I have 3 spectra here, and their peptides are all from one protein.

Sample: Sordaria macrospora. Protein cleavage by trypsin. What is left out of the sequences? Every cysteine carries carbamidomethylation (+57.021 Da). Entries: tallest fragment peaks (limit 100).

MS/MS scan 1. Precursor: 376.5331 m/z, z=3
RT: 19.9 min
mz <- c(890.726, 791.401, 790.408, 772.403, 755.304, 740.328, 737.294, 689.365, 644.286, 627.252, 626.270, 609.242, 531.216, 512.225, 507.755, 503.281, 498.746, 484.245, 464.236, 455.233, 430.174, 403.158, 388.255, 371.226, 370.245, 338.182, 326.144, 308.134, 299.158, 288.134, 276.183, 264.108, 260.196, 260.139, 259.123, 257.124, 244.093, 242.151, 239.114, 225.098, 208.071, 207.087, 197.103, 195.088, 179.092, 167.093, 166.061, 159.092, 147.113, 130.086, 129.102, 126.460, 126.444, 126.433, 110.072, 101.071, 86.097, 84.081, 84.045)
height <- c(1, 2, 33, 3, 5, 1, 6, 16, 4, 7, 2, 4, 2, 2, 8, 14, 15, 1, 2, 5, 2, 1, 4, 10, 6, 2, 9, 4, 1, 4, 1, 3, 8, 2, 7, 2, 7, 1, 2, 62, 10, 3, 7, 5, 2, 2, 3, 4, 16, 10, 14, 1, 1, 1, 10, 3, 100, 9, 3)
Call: LSHTWDQIK
Conf.: 99%
Marked peaks: y1 +K 147.113; y2 +I 260.196; y3 +Q 388.255; y4 +D 503.281; y5 +W 689.365; y6 +T 790.408; y7^2 +H 464.236; y8^2 +S 507.755; b3 +LSH 338.182; b6 +TWD 740.328; y1-H2O 129.102; y1-NH3 130.086; y3-H2O 370.245; y3-NH3 371.226; y6-H2O 772.403; y7-H2O^2 455.233; y8-H2O^2 498.746; internal-SH-CO 197.103; internal-SH-H2O 207.087; internal-SH 225.098; internal-HT 239.114; internal-QI 242.151; internal-DQ 244.093; internal-TW-CO 260.139; internal-TW 288.134; internal-SHT-H2O 308.134; internal-SHT 326.144; internal-TWD 403.158; internal-WDQ 430.174; internal-SHTW 512.225; internal-TWDQ 531.216; immonium Q-NH3 84.045; immonium K-NH3 84.081; immonium L/I 86.097; immonium Q 101.071; immonium H 110.072; immonium W 159.092

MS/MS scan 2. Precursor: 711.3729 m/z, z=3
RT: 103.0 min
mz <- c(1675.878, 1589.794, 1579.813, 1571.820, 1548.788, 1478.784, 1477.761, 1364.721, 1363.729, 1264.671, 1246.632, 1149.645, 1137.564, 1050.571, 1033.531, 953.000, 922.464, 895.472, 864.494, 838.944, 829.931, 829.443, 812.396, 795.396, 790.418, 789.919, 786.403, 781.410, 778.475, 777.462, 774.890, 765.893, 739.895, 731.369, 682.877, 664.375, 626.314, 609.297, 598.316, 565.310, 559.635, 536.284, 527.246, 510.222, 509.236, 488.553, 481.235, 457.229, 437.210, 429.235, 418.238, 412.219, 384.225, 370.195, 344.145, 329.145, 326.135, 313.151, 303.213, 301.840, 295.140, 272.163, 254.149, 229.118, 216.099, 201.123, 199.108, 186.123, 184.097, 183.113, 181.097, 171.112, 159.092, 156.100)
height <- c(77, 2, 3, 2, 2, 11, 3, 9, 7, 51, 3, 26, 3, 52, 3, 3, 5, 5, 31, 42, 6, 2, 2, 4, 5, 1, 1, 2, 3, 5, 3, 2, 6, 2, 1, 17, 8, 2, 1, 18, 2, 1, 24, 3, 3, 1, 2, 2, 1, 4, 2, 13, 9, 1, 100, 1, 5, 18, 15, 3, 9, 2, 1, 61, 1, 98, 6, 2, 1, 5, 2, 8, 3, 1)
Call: DLDIPTNVDVWSLVFDRK
Conf.: 99%
Marked peaks: y2 +RK 303.213; y3 +D 418.238; y4 +F 565.310; y5 +V 664.375; y6 +L 777.462; y7 +S 864.494; y8 +W 1050.571; y9 +V 1149.645; y10 +D 1264.671; y11 +V 1363.729; y12 +N 1477.761; y13^2 +T 789.919; y14 +P 1675.878; b2 +DL 229.118; b3 +D 344.145; b4 +I 457.229; y13-NH3^2 781.410; y14-H2O^2 829.443; y14-NH3^2 829.931; b3-H2O 326.135; a2 201.123; a4 429.235; internal-PT-CO 171.112; internal-PT-H2O 181.097; internal-PT 199.108; internal-TN 216.099; internal-PTN-H2O 295.140; internal-PTN 313.151; internal-NVD 329.145; internal-PTNV 412.219; internal-PTNVD 527.246; internal-PTNVDV 626.314; immonium W 159.092; y11 M+1 1364.721

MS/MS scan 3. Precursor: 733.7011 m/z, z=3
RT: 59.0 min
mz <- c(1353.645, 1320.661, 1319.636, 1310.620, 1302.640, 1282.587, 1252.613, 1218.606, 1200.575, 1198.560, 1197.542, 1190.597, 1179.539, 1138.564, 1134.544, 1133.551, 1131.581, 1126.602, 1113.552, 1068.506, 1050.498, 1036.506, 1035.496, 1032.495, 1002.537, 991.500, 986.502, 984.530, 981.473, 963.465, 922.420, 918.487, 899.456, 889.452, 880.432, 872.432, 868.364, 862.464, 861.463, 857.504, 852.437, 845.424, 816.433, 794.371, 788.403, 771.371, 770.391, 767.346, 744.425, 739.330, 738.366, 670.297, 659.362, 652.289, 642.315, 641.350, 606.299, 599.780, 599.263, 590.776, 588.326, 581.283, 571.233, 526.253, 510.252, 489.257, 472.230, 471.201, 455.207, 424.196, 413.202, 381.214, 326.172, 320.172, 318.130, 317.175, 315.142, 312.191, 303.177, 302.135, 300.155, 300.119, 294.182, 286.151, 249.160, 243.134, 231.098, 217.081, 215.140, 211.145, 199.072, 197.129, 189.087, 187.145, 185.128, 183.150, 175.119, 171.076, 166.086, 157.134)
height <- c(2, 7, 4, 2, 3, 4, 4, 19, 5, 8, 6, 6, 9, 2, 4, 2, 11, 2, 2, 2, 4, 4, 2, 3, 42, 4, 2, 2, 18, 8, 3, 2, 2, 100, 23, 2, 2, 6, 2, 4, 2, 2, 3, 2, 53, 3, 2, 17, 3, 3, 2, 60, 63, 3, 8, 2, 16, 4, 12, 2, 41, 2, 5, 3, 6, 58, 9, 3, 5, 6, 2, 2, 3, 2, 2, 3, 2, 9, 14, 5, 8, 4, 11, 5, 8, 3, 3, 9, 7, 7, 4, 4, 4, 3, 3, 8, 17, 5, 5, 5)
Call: VM(ox)HSGAAPLTSELTEAVWQR
Conf.: 99%
Marked peaks: y1 +R 175.119; y2 +Q 303.177; y3 +W 489.257; y4 +V 588.326; y5 +A 659.362; y6 +E 788.403; y7 +T 889.452; y8 +L 1002.537; y9 +E 1131.581; y10 +S 1218.606; y11 +T 1319.636; y19^2 1050.498; b4 471.201; b6 +GA 599.263; b7 +A 670.297; b8 +P 767.346; b9 +L 880.432; b10 +T 981.473; b11 +S 1068.506; b12 +E 1197.542; b13 +L 1310.620; y2-NH3 286.151; y3-NH3 472.230; y6-H2O 770.391; y6-NH3 771.371; y7-NH3 872.432; y8-H2O 984.530; y9-H2O 1113.552; y11-NH3 1302.640; y17-H2O^2 899.456; b3-CH4SO 320.172; b7-CH4SO 606.299; b7-H2O 652.289; b9-CH4SO 816.433; b10-H2O 963.465; b12-CH4SO 1133.551; b12-H2O 1179.539; a9 852.437; internal-TS-H2O 171.076; internal-PL-CO 183.150; internal-LT-CO 187.145; internal-TS 189.087; internal-LT-H2O 197.129; internal-SE-H2O 199.072; internal-PL 211.145; internal-LT 215.140; internal-SE 217.081; internal-TE 231.098; internal-EL 243.134; internal-PLT-H2O 294.182; internal-TSE-H2O 300.119; internal-EAV 300.155; internal-TEA 302.135; internal-PLT 312.191; internal-WQ 315.142; internal-TSE 318.130; internal-PLTSEL 641.350

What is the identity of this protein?
Phenylacetyl-CoA ligase (SMACR_04571, A0A8S9A748).

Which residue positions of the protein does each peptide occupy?
DLDIPTNVDVWSLVFDRK (9-26), LSHTWDQIK (45-53), VMHSGAAPLTSELTEAVWQR (312-331).

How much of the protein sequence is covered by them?
A total of 47 of 555 residues (8%).